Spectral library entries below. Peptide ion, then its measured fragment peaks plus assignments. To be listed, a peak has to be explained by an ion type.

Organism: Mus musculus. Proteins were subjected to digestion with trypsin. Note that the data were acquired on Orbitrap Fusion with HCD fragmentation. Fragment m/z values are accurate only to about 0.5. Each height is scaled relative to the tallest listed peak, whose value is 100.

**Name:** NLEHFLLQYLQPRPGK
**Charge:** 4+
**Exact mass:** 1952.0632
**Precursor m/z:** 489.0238
# m/z;Intensity [%];label
554.4;100;y5
682.4;48;y6
480.0;37;y8++
555.3;30;y5 13C
136.2;29;imm Y
200.2;27;a2
544.0;21;y9++
795.4;20;y7
754.4;16;b6
641.3;15;b5
683.4;14;y6 13C
398.4;13;y7++
357.1;12;b3
120.3;12;imm F
958.5;11;y8
796.5;9;y7 13C
755.4;8;b6 13C
301.3;7;y3
959.5;6;y8 13C
228.2;6;b2
867.4;5;b7
129.1;5;y1-H2O
868.4;3;b7 13C
850.4;3;b7-NH3
941.5;3;y8-NH3
995.5;2;b8
1086.6;1;y9
END
Conf.: firm

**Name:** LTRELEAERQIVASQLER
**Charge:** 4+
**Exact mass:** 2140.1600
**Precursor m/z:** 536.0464
# m/z;Intensity [%];label
670.5;100;b11++
720.2;52;b12++
613.7;45;b16+++ or b10++
755.5;38;b13++
632.4;38;y5
550.0;36;b9++
703.4;36;y6
417.3;33;y3
175.2;30;y1
545.4;25;y4
790.2;18;b14-H2O++
304.2;14;y2
863.4;8;b15++
END
Conf.: firm

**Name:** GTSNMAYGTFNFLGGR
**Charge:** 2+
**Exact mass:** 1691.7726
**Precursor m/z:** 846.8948
# m/z;Intensity [%];label
968.5;100;y9
1131.5;97;y10
1202.6;77;y11
1132.5;66;y10 13C
969.4;60;y9 13C
1203.5;49;y11 13C
810.4;28;y7
136.0;25;imm Y
228.1;24;b3-H2O
159.1;21;b2
911.4;21;y8
175.1;21;y1
289.1;21;y3
491.2;18;b5
663.4;18;y6
562.1;16;b6
402.2;14;y4
545.2;13;b6-NH3
544.2;12;b6-H2O
549.4;12;y5
342.1;11;b4-H2O
474.2;11;b5-NH3
END
Conf.: firm

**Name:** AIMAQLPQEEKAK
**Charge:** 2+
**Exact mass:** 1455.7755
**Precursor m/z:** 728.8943
# m/z;Intensity [%];label
829.5;100;y7
157.0;74;a2
830.4;53;y7 13C
185.0;37;b2
942.6;31;y8
316.1;31;b3
129.0;28;y1-H2O
1141.6;25;y10
1272.8;24;y11
387.2;20;b4
515.2;20;b5
636.9;19;y11++
943.5;19;y8 13C
1142.6;18;y10 13C
1070.6;17;y9
571.5;16;y10++
1053.5;16;y9-NH3
1273.7;13;y11 13C
475.3;12;y4
200.2;10;y2-H2O
812.4;10;y7-NH3
1052.7;9;y9-H2O
1071.5;8;y9 13C
END
Conf.: firm

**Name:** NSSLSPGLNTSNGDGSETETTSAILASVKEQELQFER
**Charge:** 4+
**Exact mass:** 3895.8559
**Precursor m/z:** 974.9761
# m/z;Intensity [%];label
1137.0;100;y32+++
1140.7;77;y20++
1025.7;66;y18++ or b21++
1131.7;60;y20-H2O++
1090.2;55;y19++
1166.1;45;y33+++
489.2;27;b5
971.6;25;b10
1205.3;24;y21++
1277.2;23;y23++
471.3;21;b5-H2O
881.2;21;y15++
924.7;20;b19++ or y16++
384.2;19;b4-H2O
1363.4;19;y25++
845.6;18;y14++
202.1;17;b2
271.1;15;b3-H2O
1009.8;14;y28+++
1334.9;12;y24++
1248.8;11;y22++
756.5;9;b8
738.2;9;b8-H2O
289.2;9;b3
402.2;8;b4
692.4;7;y5
697.0;6;y11++
1392.7;6;y11
END
Conf.: firm